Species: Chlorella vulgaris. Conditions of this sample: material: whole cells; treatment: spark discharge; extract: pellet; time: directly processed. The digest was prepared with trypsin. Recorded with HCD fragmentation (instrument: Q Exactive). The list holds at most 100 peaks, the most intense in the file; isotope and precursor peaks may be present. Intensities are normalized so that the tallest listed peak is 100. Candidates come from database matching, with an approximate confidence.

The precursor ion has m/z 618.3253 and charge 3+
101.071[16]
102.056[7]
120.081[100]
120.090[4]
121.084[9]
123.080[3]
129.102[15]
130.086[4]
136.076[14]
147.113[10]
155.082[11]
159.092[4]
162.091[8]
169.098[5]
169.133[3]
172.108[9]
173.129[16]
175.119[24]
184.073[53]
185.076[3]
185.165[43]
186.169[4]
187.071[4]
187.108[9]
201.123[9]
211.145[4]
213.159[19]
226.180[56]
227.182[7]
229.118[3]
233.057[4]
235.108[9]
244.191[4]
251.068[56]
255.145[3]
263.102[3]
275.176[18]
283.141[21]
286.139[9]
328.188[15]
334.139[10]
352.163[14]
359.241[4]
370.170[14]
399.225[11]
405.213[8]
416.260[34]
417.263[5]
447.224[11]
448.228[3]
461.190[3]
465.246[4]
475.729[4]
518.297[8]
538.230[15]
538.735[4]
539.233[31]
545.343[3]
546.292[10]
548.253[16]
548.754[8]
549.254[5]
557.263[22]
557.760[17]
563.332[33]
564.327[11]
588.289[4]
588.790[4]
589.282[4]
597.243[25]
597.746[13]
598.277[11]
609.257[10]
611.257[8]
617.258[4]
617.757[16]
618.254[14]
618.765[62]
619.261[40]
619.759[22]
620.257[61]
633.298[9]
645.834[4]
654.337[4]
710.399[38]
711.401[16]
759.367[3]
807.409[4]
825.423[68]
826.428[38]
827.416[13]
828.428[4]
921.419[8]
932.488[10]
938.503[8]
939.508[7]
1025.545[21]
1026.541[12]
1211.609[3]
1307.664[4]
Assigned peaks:
y1 +R	175.119
y3 +AI	359.241
y4 +G	416.260
y5 +F	563.332
y6 +F	710.399
y7 +D	825.423
y8 +I	938.503
y9 +S	1025.545
y12 +PGQ	1307.664
y12++	654.337
b2 +LV	213.159
b3 +D	328.188
b4 +A	399.225
b5 +F	546.292
y7-H2O	807.409
y12-NH3++	645.834
a2	185.165
a5	518.297
internal-PGQ	283.141
internal-VDA	286.139
internal-DAF	334.139
internal-FFG	352.163
internal-PGQS	370.170
imm Q	101.071
imm F	120.081
imm F 13C	121.084
a2 13C	186.169
y4 13C	417.263
y6 13C	711.401
y7 13C	826.428
y8 13C	939.508
y9 13C	1026.541
Plausible peptides:
1) LVDAFPGQSIDFFGAIR	0.80
2) LVDAFPGQSIDFFGALR	0.20
These differ only by I and L, which have the same mass.
Measured neutral mass: 1851.954 Da